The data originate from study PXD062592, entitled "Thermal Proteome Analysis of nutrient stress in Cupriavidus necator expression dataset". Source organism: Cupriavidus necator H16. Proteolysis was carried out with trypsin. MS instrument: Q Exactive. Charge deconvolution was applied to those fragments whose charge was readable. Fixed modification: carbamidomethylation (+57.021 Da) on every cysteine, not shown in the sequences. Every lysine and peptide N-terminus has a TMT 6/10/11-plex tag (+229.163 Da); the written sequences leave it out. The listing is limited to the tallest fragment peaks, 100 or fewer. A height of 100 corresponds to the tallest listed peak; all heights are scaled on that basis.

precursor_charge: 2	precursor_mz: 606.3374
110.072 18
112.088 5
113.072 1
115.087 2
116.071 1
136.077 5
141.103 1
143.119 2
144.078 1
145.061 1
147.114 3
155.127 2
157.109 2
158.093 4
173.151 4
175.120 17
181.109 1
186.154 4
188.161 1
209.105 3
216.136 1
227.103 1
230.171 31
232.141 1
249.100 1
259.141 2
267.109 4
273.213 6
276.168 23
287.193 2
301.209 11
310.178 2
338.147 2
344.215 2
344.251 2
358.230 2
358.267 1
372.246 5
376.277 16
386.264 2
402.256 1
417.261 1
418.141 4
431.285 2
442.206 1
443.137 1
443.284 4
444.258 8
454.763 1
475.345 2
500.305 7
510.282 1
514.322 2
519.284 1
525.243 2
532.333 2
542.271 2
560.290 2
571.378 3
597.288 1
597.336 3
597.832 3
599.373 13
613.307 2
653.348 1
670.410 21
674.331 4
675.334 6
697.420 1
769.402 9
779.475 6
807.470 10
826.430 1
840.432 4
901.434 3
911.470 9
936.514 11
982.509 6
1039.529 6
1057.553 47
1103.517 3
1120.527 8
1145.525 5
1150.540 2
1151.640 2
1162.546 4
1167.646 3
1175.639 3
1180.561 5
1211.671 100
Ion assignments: y1 +R at 175.120 | y2 +T at 276.168 | y4 +HE at 542.271 | y5 +A at 613.307 | y7 +GV at 769.402 | y8 +A at 840.432 | y9 +A at 911.470 | b1 +A at 301.209 | b2 +A at 372.246 | b3 +A at 443.284 | b4 +G at 500.305 | b5 +V at 599.373 | b6 +A at 670.410 | b7 +H at 807.470 | b8 +E at 936.514 | b9^2 +T at 519.284 | y1-H2O at 157.109 | y1-NH3 at 158.093 | y2-NH3 at 259.141 | y4-NH3 at 525.243 | b9-H2O^2 at 510.282 | a1 at 273.213 | a2 at 344.251 | a5 at 571.378 | a7 at 779.475 | parent-H2O^2 at 597.336 | parent-NH3^2 at 597.832 | parent at 1211.671 | internal-AHE at 338.147 | immonium H at 110.072 | immonium R-NH3 at 112.088 | tag ion at 230.171
Call: AAAGVAHETR
Certainty: almost certain
Mods: only the fixed ones
Precursor mass error: -1.5 ppm
Bonds covered: 9 of 9
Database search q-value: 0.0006
From protein: Universal stress protein (H16_A3519, Q0K5Z3)
Precursor neutral mass: 1210.660 Da
Peptide ends: one end was not made by the enzyme
Order not shown by the fragments: none